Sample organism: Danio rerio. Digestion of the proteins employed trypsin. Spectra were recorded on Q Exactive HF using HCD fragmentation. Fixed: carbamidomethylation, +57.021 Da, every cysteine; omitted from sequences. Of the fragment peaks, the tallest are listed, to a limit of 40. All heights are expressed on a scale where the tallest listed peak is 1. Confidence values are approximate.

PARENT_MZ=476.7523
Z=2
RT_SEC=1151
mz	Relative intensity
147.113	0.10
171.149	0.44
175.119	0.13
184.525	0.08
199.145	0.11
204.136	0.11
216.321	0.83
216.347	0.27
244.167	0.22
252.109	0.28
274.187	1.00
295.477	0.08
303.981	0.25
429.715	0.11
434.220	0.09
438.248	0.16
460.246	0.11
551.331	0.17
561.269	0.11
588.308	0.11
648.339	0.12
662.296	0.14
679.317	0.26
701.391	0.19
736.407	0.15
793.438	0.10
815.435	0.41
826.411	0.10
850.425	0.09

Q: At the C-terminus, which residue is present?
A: R (arginine).

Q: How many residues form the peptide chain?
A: The peptide is 8 residues long.

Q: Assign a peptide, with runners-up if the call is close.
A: HNLQADVR 0.99

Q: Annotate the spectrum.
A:
| m/z | ion |
|---|---|
| 175.119 | y1 |
| 274.187 | y2 |
| 460.246 | y4 |
| 588.308 | y5 |
| 701.391 | y6 |
| 815.435 | y7 |
| 252.109 | b2 |
| 679.317 | b6 |
| 662.296 | b6-17 |